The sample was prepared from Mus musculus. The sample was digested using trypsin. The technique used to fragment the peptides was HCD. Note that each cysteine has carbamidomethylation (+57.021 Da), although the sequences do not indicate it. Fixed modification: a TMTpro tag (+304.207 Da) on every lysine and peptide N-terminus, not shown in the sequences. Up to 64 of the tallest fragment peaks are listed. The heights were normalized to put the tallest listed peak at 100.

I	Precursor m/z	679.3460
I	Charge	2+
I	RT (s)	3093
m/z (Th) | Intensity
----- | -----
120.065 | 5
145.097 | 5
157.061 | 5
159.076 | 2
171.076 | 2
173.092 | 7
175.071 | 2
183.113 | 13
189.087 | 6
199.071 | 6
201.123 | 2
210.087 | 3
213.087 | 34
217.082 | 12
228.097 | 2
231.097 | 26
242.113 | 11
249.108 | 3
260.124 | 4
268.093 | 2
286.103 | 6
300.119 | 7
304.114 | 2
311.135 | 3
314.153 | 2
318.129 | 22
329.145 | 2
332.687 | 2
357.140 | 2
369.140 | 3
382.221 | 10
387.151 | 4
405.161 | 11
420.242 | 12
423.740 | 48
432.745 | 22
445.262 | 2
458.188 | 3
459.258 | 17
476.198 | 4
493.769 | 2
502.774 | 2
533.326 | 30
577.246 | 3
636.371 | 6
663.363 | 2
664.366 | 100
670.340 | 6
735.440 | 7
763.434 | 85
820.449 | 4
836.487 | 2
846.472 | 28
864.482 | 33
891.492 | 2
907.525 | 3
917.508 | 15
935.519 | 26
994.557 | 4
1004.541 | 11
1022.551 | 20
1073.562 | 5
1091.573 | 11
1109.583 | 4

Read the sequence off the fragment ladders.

The precursor m/z of 679.3460 at charge 2+ translates to a neutral mass of 1356.677 Da.

Series: b; read from: N-terminus; start: a proton (1.007):
b1 420.242: +419.235 = D with the terminal +304.21
b2 533.326: +113.084 = L/I
b3 664.366: +131.040 = M
b4 763.434: +99.068 = V
b5 864.482: +101.048 = T
b6 935.519: +71.037 = A
b7 1022.551: +87.032 = S
b8 1109.583: +87.032 = S
Interval from the last b ion to the full peptide (MH+ less H2O): 230.09 = perhaps E + T, or M + V (order unknown)

The steps fix DLMVTASS<gap 230.09>, where a mass stands for residues that they leave open. Mass does not tell L from I, so L stands for either.

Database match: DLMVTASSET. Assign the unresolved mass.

230.09 Da is ET, whose residues add up to 230.090.
Total: 1356.677 Da calculated, 1356.677 Da from the precursor.

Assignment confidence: almost certain, 99%
Annotation:
- y1, 120.07
- y2, 249.11
- b1, 420.24
- b2, 533.33
- b3, 664.37
- b4, 763.43
- b5, 864.48
- b6, 935.52
- b7, 1022.55
- b8, 1109.58
- y2-18, 231.10
- y3-18, 318.13
- y4-18, 405.16
- y5-18, 476.20
- y6-18, 577.25
- b5-18, 846.47
- b6-18, 917.51
- b7-18, 1004.54
- b8-18, 1091.57
- a3, 636.37
- a4, 735.44
- a5, 836.49
- a6, 907.53
- a7, 994.56
- prec-18^2+, 670.34
- int(TA-28), 145.10
- int(SS-18), 157.06
- int(AS), 159.08
- int(TA), 173.09
- int(SS), 175.07
- int(VT-18), 183.11
- int(SE-28), 189.09
- int(SE-18), 199.07
- int(VT), 201.12
- int(SE), 217.08
- int(TAS-18), 242.11
- int(TAS), 260.12
- int(SSE-18), 286.10
- int(SSE), 304.11